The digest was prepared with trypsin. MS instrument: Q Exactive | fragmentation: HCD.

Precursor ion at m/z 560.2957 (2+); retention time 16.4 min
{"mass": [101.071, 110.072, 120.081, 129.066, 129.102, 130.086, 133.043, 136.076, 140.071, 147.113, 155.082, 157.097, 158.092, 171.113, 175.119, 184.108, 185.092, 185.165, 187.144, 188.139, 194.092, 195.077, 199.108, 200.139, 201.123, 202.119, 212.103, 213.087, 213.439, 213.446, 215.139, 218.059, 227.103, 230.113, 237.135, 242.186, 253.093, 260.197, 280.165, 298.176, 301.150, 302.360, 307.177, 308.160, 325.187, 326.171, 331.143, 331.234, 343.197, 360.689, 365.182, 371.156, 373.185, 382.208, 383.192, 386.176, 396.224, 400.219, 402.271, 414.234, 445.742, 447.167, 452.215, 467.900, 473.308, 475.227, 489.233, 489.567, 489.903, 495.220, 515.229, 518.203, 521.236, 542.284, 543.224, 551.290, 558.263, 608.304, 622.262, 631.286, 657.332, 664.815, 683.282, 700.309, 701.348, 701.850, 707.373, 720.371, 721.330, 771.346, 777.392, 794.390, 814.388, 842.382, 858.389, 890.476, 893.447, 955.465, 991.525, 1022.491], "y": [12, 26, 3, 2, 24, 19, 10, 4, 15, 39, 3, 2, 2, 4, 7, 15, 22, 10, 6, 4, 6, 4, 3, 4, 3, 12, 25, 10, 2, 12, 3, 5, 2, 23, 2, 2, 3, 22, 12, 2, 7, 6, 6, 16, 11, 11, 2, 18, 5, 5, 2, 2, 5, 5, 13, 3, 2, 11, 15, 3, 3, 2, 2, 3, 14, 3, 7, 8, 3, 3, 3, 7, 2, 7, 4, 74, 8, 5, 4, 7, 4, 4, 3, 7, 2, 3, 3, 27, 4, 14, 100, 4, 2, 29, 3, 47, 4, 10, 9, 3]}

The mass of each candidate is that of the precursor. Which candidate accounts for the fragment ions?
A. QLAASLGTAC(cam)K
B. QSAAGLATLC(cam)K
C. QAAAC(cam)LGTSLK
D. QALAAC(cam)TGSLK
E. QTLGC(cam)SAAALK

E
How many b and y ions does each candidate match? 2 for A, 2 for B, 3 for C, 3 for D and 14 for E.

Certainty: 99%
Matched peaks: 101.071: a1, 129.102: y1-H2O, 130.086: y1-NH3, 133.043: imm. C(cam), 147.113: y1, 171.113: internal LG, 187.144: internal TL-CO, 202.119: a2, 212.103: b2-H2O, 213.087: b2-NH3, 215.139: internal TL, 218.059: internal GC(cam), 230.113: b2, 242.186: y2-H2O, 260.197: y2, 301.150: internal SAAA, 325.187: b3-H2O, 326.171: b3-NH3, 331.143: internal LGC(cam), 331.234: y3, 343.197: b3, 360.689: y7(2+), 382.208: b4-H2O, 383.192: b4-NH3, 400.219: b4, 402.271: y4, 445.742: y9(2+), 473.308: y5, 543.224: b5-NH3, 551.290: p-H2O(2+), 700.309: b7-H2O, 720.371: y7, 771.346: b8-H2O, 777.392: y8, 842.382: b9-H2O, 890.476: y9, 955.465: b10-H2O, 991.525: y10